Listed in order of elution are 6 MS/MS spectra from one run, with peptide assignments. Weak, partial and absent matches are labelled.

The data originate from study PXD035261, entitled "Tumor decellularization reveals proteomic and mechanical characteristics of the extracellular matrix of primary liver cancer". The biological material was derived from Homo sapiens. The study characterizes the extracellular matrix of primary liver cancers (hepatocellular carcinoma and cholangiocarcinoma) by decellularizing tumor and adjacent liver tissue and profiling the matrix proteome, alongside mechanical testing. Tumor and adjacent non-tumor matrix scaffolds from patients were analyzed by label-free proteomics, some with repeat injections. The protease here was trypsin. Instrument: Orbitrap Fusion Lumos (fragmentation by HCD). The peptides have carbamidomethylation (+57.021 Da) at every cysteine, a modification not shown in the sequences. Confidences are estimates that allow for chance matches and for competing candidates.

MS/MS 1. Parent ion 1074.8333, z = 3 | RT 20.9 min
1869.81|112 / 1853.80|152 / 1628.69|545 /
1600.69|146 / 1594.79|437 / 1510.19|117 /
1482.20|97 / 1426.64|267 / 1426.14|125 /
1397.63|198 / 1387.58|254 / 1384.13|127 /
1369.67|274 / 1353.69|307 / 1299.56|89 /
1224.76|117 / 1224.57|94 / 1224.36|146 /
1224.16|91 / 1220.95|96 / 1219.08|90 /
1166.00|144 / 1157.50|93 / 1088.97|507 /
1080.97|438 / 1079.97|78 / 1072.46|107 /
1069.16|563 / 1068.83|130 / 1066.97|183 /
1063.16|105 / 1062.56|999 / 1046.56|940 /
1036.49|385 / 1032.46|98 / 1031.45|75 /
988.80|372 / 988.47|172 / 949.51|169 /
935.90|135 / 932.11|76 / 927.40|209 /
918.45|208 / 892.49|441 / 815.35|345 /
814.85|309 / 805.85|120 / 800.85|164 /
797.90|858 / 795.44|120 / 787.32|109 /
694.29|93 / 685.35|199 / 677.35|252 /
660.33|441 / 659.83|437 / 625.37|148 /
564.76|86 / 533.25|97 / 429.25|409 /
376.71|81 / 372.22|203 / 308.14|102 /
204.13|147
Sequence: DGSP[+15.9949]GGKGDRGENGSP[+15.9949]GAPGAP[+15.9949]GHP[+15.9949]GPP[+15.9949]GPVGPAGK (prob. 40%); something else (prob. 60%)
Peaks accounted for:
1869.81|112 ? / 1853.80|152 b21 / 1628.69|545 b18 /
1600.69|146 a18 / 1594.79|437 y18 / 1510.19|117 b34++ /
1482.20|97 y33++ / 1426.64|267 b32++ isotope / 1426.14|125 b32++ /
1397.63|198 b31++ / 1387.58|254 b15 / 1384.13|127 ? /
1369.67|274 y15 / 1353.69|307 ? / 1299.56|89 b29++ /
1224.76|117 ? / 1224.57|94 ? / 1224.36|146 ? /
1224.16|91 ? / 1220.95|96 ? / 1219.08|90 ? /
1166.00|144 b26++ / 1157.50|93 b26-NH3++ / 1088.97|507 ? /
1080.97|438 b24++ / 1079.97|78 ? / 1072.46|107 b24-NH3++ /
1069.16|563 parent-NH3+++ / 1068.83|130 parent-H2O+++ / 1066.97|183 ? /
1063.16|105 ? / 1062.56|999 y12 / 1046.56|940 ? /
1036.49|385 y35+++ / 1032.46|98 ? / 1031.45|75 ? /
988.80|372 y33+++ isotope / 988.47|172 y33+++ / 949.51|169 y11 /
935.90|135 ? / 932.11|76 ? / 927.40|209 b21++ /
918.45|208 y21++ / 892.49|441 y10 / 815.35|345 b18++ isotope /
814.85|309 b18++ / 805.85|120 b18-H2O++ / 800.85|164 ? /
797.90|858 y18++ / 795.44|120 y9 / 787.32|109 b9 /
694.29|93 b15++ / 685.35|199 y15++ / 677.35|252 ? /
660.33|441 ? / 659.83|437 ? / 625.37|148 y7 /
564.76|86 ? / 533.25|97 internal-PGAP[+15.9949]GH / 429.25|409 y5 /
376.71|81 ? / 372.22|203 y4 / 308.14|102 internal-P[+15.9949]GH /
204.13|147 y2

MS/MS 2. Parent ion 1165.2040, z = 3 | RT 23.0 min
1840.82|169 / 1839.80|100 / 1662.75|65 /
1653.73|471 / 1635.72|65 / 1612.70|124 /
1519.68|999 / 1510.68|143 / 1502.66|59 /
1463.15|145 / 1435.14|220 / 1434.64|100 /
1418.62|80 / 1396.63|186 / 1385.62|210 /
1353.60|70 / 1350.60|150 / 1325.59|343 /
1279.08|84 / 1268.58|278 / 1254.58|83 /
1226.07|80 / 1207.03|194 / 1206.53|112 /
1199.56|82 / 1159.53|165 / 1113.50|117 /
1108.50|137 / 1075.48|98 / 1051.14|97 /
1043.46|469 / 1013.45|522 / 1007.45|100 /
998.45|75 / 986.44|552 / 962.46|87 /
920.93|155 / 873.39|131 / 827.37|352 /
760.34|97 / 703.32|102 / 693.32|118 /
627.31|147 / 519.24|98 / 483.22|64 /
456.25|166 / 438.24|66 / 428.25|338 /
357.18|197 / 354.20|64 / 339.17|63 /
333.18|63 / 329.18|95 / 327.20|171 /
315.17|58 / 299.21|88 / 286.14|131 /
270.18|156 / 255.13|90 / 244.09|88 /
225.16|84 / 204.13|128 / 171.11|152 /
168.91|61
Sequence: GLVGEP[+15.9949]GP[+15.9949]AGSKGESGNKGEP[+15.9949]GSAGPQGP[+15.9949]P[+15.9949]GPSGEEGK (prob. 70%); something else (prob. 30%)
Peaks accounted for:
1840.82|169 ? / 1839.80|100 y20 / 1662.75|65 ? /
1653.73|471 y18 / 1635.72|65 y18-H2O / 1612.70|124 y35++ /
1519.68|999 y33++ / 1510.68|143 y33-H2O++ / 1502.66|59 ? /
1463.15|145 y32++ / 1435.14|220 y31++ isotope / 1434.64|100 y31++ /
1418.62|80 ? / 1396.63|186 y15 / 1385.62|210 ? /
1353.60|70 ? / 1350.60|150 ? / 1325.59|343 y14 /
1279.08|84 ? / 1268.58|278 y13 / 1254.58|83 b28++ /
1226.07|80 b27++ / 1207.03|194 y26++ isotope / 1206.53|112 y26++ /
1199.56|82 ? / 1159.53|165 parent-NH3+++ / 1113.50|117 ? /
1108.50|137 y36+++ / 1075.48|98 y35+++ / 1051.14|97 ? /
1043.46|469 y11 / 1013.45|522 ? / 1007.45|100 ? /
998.45|75 ? / 986.44|552 y10 / 962.46|87 ? /
920.93|155 b20++ / 873.39|131 y9 / 827.37|352 y18++ /
760.34|97 y8 / 703.32|102 y7 / 693.32|118 ? /
627.31|147 ? / 519.24|98 y5 / 483.22|64 internal-P[+15.9949]GSAGP /
456.25|166 b5 / 438.24|66 b5-H2O / 428.25|338 a5 /
357.18|197 ? / 354.20|64 ? / 339.17|63 ? /
333.18|63 y3 / 329.18|95 ? / 327.20|171 b4 /
315.17|58 y3-H2O / 299.21|88 a4 / 286.14|131 internal-VGE /
270.18|156 b3 / 255.13|90 ? / 244.09|88 ? /
225.16|84 ? / 204.13|128 y2 / 171.11|152 b2 /
168.91|61 ?

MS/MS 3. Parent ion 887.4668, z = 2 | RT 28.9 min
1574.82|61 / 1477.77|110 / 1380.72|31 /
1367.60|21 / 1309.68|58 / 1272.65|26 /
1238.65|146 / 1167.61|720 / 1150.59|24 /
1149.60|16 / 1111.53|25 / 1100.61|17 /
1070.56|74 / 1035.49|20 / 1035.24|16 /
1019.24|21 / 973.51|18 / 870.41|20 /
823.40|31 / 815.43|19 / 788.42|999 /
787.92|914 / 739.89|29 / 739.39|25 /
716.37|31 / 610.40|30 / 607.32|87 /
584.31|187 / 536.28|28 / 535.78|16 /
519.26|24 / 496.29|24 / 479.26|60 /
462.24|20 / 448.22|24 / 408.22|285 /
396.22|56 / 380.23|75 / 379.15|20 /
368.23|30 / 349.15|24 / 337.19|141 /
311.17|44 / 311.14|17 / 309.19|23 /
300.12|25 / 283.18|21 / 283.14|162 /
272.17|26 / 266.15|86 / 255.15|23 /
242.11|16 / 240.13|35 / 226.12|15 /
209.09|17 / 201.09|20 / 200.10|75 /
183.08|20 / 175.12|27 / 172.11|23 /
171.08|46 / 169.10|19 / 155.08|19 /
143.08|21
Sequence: AQPPAAAPPSAVGSSAAAPR (prob. 99%)
Precursor mass error: +1.2 ppm | Backbone bonds with an ion: 12 of 19
Peaks accounted for:
1574.82|61 y18 / 1477.77|110 y17 / 1380.72|31 y16 /
1367.60|21 ? / 1309.68|58 y15 / 1272.65|26 ? /
1238.65|146 y14 / 1167.61|720 y13 / 1150.59|24 y13-NH3 /
1149.60|16 y13-H2O / 1111.53|25 ? / 1100.61|17 ? /
1070.56|74 y12 / 1035.49|20 ? / 1035.24|16 ? /
1019.24|21 ? / 973.51|18 y11 / 870.41|20 ? /
823.40|31 ? / 815.43|19 y9 / 788.42|999 y18++ isotope /
787.92|914 y18++ / 739.89|29 y17++ isotope / 739.39|25 y17++ /
716.37|31 y8 / 610.40|30 ? / 607.32|87 b7 /
584.31|187 y13++ / 536.28|28 b6 / 535.78|16 y12++ /
519.26|24 b6-NH3 / 496.29|24 ? / 479.26|60 ? /
462.24|20 ? / 448.22|24 b5-NH3 / 408.22|285 internal-PPAAA /
396.22|56 ? / 380.23|75 ? / 379.15|20 ? /
368.23|30 ? / 349.15|24 ? / 337.19|141 internal-PPAA /
311.17|44 internal-PAAA / 311.14|17 ? / 309.19|23 ? /
300.12|25 ? / 283.18|21 ? / 283.14|162 ? /
272.17|26 y2 / 266.15|86 internal-PPA / 255.15|23 y2-NH3 /
242.11|16 ? / 240.13|35 internal-PAA / 226.12|15 internal-QP /
209.09|17 ? / 201.09|20 ? / 200.10|75 b2 /
183.08|20 b2-NH3 / 175.12|27 y1 / 172.11|23 a2 /
171.08|46 ? / 169.10|19 internal-PA / 155.08|19 ? /
143.08|21 internal-AA

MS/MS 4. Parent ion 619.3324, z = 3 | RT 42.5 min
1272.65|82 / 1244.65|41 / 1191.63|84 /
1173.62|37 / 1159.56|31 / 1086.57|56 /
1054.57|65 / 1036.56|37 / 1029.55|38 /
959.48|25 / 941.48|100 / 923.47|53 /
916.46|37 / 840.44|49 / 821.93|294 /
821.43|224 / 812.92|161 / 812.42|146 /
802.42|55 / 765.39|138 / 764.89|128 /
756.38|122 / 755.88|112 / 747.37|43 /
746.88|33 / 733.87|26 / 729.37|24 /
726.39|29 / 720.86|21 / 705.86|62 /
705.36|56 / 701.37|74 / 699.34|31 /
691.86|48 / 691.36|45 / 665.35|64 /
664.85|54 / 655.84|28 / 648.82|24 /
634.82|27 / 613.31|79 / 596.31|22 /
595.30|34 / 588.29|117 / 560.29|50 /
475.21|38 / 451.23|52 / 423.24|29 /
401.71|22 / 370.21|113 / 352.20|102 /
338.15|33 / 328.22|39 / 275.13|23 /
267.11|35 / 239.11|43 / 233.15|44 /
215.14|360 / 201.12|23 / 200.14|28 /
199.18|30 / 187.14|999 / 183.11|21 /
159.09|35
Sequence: TLLAEHHITNLGWHTL (prob. 99%)
Precursor mass error: +0.7 ppm | Backbone bonds with an ion: 12 of 15 | Source protein: Inhibin beta E chain (INHBE, P58166) | Protein's organism: Homo sapiens
Peaks accounted for:
1272.65|82 ? / 1244.65|41 ? / 1191.63|84 y10 /
1173.62|37 y10-H2O / 1159.56|31 ? / 1086.57|56 ? /
1054.57|65 y9 / 1036.56|37 y9-H2O / 1029.55|38 ? /
959.48|25 ? / 941.48|100 y8 / 923.47|53 y8-H2O /
916.46|37 ? / 840.44|49 y7 / 821.93|294 y14++ isotope /
821.43|224 y14++ / 812.92|161 b14++ isotope / 812.42|146 b14++ /
802.42|55 b7 / 765.39|138 y13++ isotope / 764.89|128 y13++ /
756.38|122 y13-H2O++ isotope / 755.88|112 y13-H2O++ / 747.37|43 ? /
746.88|33 ? / 733.87|26 ? / 729.37|24 y12++ /
726.39|29 y6 / 720.86|21 ? / 705.86|62 ? /
705.36|56 ? / 701.37|74 ? / 699.34|31 ? /
691.86|48 ? / 691.36|45 ? / 665.35|64 y11++ isotope /
664.85|54 y11++ / 655.84|28 y11-H2O++ / 648.82|24 ? /
634.82|27 ? / 613.31|79 y5 / 596.31|22 y10++ /
595.30|34 y5-H2O / 588.29|117 ? / 560.29|50 ? /
475.21|38 internal-AEHH / 451.23|52 internal-LAEH / 423.24|29 ? /
401.71|22 b7++ / 370.21|113 y3 / 352.20|102 y3-H2O /
338.15|33 internal-AEH / 328.22|39 b3 / 275.13|23 internal-HH /
267.11|35 internal-EH / 239.11|43 internal-HT / 233.15|44 y2 /
215.14|360 b2 / 201.12|23 ? / 200.14|28 ? /
199.18|30 ? / 187.14|999 a2 / 183.11|21 ? /
159.09|35 immonium W

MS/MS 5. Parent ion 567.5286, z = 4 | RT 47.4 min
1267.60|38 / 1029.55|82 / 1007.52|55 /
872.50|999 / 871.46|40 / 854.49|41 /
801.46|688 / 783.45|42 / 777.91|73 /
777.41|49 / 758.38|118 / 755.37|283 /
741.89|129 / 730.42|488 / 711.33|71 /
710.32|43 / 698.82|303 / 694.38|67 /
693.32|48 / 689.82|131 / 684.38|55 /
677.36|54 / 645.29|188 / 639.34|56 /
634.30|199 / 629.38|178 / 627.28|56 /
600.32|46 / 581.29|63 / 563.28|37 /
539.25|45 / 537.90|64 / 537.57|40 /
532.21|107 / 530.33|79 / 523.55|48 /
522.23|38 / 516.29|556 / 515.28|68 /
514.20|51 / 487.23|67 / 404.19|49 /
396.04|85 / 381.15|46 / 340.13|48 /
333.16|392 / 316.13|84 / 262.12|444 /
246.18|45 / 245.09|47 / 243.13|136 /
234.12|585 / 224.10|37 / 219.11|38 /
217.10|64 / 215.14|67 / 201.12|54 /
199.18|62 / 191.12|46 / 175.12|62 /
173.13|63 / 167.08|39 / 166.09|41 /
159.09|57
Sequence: M[+15.9949]GPTELLIEMEDW[+31.9898]KGDKVK (prob. 20%); MGP[+15.9949]TELLIEMEDW[+31.9898]KGDKVK (prob. 15%); something else (prob. 65%)
Peaks accounted for (best match):
1267.60|38 y10 / 1029.55|82 ? / 1007.52|55 y8 /
872.50|999 ? / 871.46|40 b8 / 854.49|41 ? /
801.46|688 ? / 783.45|42 ? / 777.91|73 ? /
777.41|49 ? / 758.38|118 b7 / 755.37|283 y12++ /
741.89|129 ? / 730.42|488 ? / 711.33|71 ? /
710.32|43 ? / 698.82|303 y11++ / 694.38|67 b7-CH4SO /
693.32|48 ? / 689.82|131 y11-H2O++ / 684.38|55 ? /
677.36|54 ? / 645.29|188 b6 / 639.34|56 ? /
634.30|199 y10++ / 629.38|178 ? / 627.28|56 b6-H2O /
600.32|46 ? / 581.29|63 b6-CH4SO / 563.28|37 ? /
539.25|45 ? / 537.90|64 ? / 537.57|40 ? /
532.21|107 b5 / 530.33|79 ? / 523.55|48 ? /
522.23|38 ? / 516.29|556 ? / 515.28|68 ? /
514.20|51 b5-H2O / 487.23|67 ? / 404.19|49 internal-W[+31.9898]KG /
396.04|85 ? / 381.15|46 ? / 340.13|48 ? /
333.16|392 ? / 316.13|84 ? / 262.12|444 ? /
246.18|45 y2 / 245.09|47 ? / 243.13|136 ? /
234.12|585 ? / 224.10|37 ? / 219.11|38 ? /
217.10|64 ? / 215.14|67 ? / 201.12|54 ? /
199.18|62 ? / 191.12|46 ? / 175.12|62 ? /
173.13|63 ? / 167.08|39 ? / 166.09|41 ? /
159.09|57 immonium W

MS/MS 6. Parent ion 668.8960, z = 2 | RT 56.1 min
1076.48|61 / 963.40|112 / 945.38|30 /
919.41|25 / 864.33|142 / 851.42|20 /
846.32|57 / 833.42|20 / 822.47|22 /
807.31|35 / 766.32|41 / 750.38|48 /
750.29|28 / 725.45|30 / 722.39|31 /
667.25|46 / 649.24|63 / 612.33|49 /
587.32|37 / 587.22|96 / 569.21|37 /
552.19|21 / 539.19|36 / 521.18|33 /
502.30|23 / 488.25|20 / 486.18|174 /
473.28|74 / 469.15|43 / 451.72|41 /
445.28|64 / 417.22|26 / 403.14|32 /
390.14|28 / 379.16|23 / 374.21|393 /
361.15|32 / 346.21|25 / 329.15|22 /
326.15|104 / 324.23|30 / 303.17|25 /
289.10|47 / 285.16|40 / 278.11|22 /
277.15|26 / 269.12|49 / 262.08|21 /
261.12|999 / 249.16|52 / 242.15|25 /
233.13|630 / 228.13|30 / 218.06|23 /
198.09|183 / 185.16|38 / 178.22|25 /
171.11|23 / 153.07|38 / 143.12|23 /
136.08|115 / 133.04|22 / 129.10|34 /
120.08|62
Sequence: AVAEQIPLLVQGV (prob. 45%); something else (prob. 55%)
Peaks accounted for:
1076.48|61 ? / 963.40|112 ? / 945.38|30 ? /
919.41|25 ? / 864.33|142 ? / 851.42|20 ? /
846.32|57 ? / 833.42|20 ? / 822.47|22 b8 /
807.31|35 ? / 766.32|41 ? / 750.38|48 ? /
750.29|28 ? / 725.45|30 y7 / 722.39|31 ? /
667.25|46 ? / 649.24|63 ? / 612.33|49 b6 /
587.32|37 ? / 587.22|96 ? / 569.21|37 ? /
552.19|21 ? / 539.19|36 ? / 521.18|33 ? /
502.30|23 ? / 488.25|20 ? / 486.18|174 ? /
473.28|74 ? / 469.15|43 ? / 451.72|41 ? /
445.28|64 ? / 417.22|26 ? / 403.14|32 ? /
390.14|28 ? / 379.16|23 ? / 374.21|393 ? /
361.15|32 ? / 346.21|25 ? / 329.15|22 ? /
326.15|104 ? / 324.23|30 ? / 303.17|25 y3 /
289.10|47 ? / 285.16|40 y3-H2O / 278.11|22 ? /
277.15|26 ? / 269.12|49 ? / 262.08|21 ? /
261.12|999 ? / 249.16|52 ? / 242.15|25 b3 /
233.13|630 ? / 228.13|30 ? / 218.06|23 ? /
198.09|183 ? / 185.16|38 ? / 178.22|25 ? /
171.11|23 b2 / 153.07|38 ? / 143.12|23 a2 /
136.08|115 ? / 133.04|22 ? / 129.10|34 ? /
120.08|62 ?